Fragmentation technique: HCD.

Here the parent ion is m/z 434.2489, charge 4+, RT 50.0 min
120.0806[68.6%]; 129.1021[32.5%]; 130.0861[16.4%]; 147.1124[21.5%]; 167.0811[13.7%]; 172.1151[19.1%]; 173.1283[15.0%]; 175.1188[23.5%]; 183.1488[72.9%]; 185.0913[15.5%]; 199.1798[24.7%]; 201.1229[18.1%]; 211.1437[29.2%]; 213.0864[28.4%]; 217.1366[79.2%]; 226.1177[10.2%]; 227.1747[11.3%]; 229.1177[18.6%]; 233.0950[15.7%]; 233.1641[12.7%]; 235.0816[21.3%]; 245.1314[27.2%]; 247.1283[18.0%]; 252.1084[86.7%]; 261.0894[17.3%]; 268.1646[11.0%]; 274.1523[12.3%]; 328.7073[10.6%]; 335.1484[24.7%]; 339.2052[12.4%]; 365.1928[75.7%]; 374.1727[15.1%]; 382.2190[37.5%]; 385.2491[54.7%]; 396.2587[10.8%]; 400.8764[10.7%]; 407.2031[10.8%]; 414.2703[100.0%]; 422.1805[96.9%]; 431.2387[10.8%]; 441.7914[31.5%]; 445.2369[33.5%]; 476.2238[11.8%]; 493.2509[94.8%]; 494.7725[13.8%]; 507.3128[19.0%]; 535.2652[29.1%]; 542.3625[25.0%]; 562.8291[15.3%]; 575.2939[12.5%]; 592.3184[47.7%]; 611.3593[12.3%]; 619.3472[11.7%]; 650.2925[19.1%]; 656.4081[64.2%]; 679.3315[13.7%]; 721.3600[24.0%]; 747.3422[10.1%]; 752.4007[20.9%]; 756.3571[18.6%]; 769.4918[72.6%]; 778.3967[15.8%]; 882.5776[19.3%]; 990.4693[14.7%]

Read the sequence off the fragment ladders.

With a charge of 4+, the precursor at m/z 434.2489 amounts to 1732.966 Da as a neutral molecule.

Stepping through the y ions from the C-terminus, beginning from water plus a proton (19.018):
y1 147.1124: +128.0946 = K
y(n) 414.2703: +267.1579 = a gap (residues unknown)
y(n) 542.3625: +128.0922 = K
y(n) 656.4081: +114.0456 = N
y(n) 769.4918: +113.0837 = L/I
y(n) 882.5776: +113.0858 = L/I
Subtracting the last y ion from MH+: 851.40 = a gap (residues unknown)

b series | from N-terminus | start H+ (1.007):
b2 252.1084: +251.1011 = tentatively H + N, order unknown
b3 365.1928: +113.0844 = L/I
b4 493.2509: +128.0581 = Q
b5 592.3184: +99.0675 = V
b6 721.3600: +129.0416 = E

Joining the ladders at b 721.3600 and y 882.5776: 131.04 = M

The steps fix <gap 251.1011>LQVEMLLNK<gap 267.1579>K, where a mass stands for residues that they leave open. L is written for L/I.

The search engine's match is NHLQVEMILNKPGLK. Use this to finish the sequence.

251.1011 Da is NH, whose residues add up to 251.102.
267.1579 Da is PGL, whose residues add up to 267.158.
The peptide's calculated mass is 1732.966 Da.

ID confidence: confident
Matched peaks:
414.2703 → y4+
493.2509 → b4+
252.1084 → b2+
217.1366 → internal MI-CO
365.1928 → b3+
769.4918 → y7+
656.4081 → y6+
385.2491 → y7++
592.3184 → b5+
129.1021 → y1-H2O+
441.7914 → y8++
245.1314 → internal MI
542.3625 → y5+
199.1798 → internal IL-CO
721.3600 → b6+
147.1124 → y1+
235.0816 → b2-NH3+
882.5776 → y8+
507.3128 → y9++
229.1177 → internal VE
201.1229 → internal VE-CO
247.1283 → b4++
261.0894 → internal EM
130.0861 → y1-NH3+
233.0950 → internal EM-CO
562.8291 → y10-H2O++
374.1727 → internal EMI
575.2939 → b5-NH3+
476.2238 → b4-NH3+
227.1747 → internal IL
268.1646 → internal PGL
396.2587 → y4-H2O+
328.7073 → y6++